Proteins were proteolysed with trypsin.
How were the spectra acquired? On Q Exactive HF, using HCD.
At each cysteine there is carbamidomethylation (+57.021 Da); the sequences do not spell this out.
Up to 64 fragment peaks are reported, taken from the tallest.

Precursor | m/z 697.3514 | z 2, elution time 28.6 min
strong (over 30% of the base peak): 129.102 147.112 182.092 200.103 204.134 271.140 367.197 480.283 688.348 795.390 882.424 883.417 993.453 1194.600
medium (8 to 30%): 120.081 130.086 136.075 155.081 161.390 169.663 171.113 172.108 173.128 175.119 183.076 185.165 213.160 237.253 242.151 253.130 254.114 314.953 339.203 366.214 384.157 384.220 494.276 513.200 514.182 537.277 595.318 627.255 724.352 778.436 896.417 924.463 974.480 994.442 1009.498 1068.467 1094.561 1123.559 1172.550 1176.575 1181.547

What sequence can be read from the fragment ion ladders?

Precursor m/z 697.3514, charge 2+, neutral mass 1392.688 Da.

Reading the y ions from the C-terminus, with water plus a proton (19.018) as the start:
y1 147.112: +128.094 = K
y2 204.134: +57.022 = G
y3 367.197: +163.063 = Y
y4 480.283: +113.086 = L/I
y6 724.352: +244.069 = a mass that would fit D + E, or M(+15.99) + P
y7 795.390: +71.038 = A
y8 882.424: +87.034 = S
y10 1123.559: +241.135 = a mass that would fit L/I + Q
y11 1194.600: +71.041 = A
Subtract the last y ion from the whole peptide (MH+): 199.10 = a mass that would fit A + Q

b ions, from the N-terminus, starting at a proton (1.007):
b2 200.103: +199.096 = a mass that would fit A + Q
b3 271.140: +71.037 = A
b4 384.220: +113.080 = L/I

Joining the ladders at b 384.220 and y 882.424: 128.06 = Q

Partial sequence: (199.096 Da)ALQSA(244.069 Da)LYGK. I and L are not distinguished.

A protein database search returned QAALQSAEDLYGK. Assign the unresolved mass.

199.096 = QA (calculated 199.096)
244.069 = ED (calculated 244.070)
Whole peptide: calculated 1392.689 Da, measured 1392.688.

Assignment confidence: 99%
Fragment assignments: 129.102 y1-H2O+, 130.086 y1-NH3+, 136.075 immonium Y, 147.112 y1+, 172.108 a2+, 182.092 b2-H2O+, 183.076 b2-NH3+, 200.103 b2+, 204.134 y2+, 242.151 internal LQ, 253.130 b3-H2O+, 254.114 b3-NH3+, 271.140 b3+, 366.214 b4-H2O+, 367.197 y3+, 384.220 b4+, 480.283 y4+, 494.276 b5-H2O+, 688.348 prec-H2O++, 724.352 y6+, 795.390 y7+, 882.424 y8+, 896.417 b9-H2O+, 993.453 y9-NH3+, 1009.498 b10-H2O+, 1123.559 y10+, 1172.550 b11-H2O+, 1194.600 y11+